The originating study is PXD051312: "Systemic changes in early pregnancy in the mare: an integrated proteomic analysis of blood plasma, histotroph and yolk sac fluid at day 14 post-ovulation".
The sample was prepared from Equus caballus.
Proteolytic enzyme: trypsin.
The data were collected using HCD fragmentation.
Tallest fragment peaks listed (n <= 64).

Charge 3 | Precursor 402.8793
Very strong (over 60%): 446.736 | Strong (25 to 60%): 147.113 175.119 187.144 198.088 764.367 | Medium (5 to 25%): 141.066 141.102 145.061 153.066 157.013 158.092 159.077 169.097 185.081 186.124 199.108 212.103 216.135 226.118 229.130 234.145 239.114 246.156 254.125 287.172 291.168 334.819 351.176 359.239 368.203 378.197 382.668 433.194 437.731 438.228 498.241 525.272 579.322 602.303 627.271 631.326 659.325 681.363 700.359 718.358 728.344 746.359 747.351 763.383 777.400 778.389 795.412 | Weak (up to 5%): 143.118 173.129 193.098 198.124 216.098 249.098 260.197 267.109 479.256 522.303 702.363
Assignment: ASGVPNRFSGSK
Estimated confidence: near certain
Close rivals: n/a
PTMs: none | Formula: C51H83N17O17 | Error: +0.7 ppm | Intensity explained: 42% | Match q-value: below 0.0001 | Precursor neutral mass: 1205.616 Da | Order taken from the database: A1-S2
Labelled peaks:
147.113 → y1
234.145 → y2
291.168 → y3
378.197 → y4
525.272 → y5
681.363 → y6
795.412 → y7
446.736 → y8++
159.077 → b2
216.098 → b3
216.135 → y2-H2O
777.400 → y7-H2O
778.389 → y7-NH3
437.731 → y8-H2O++
438.228 → y8-NH3++
141.066 → b2-H2O
198.088 → b3-H2O
368.203 → int PNR
602.303 → int PNRFS
659.325 → int PNRFSG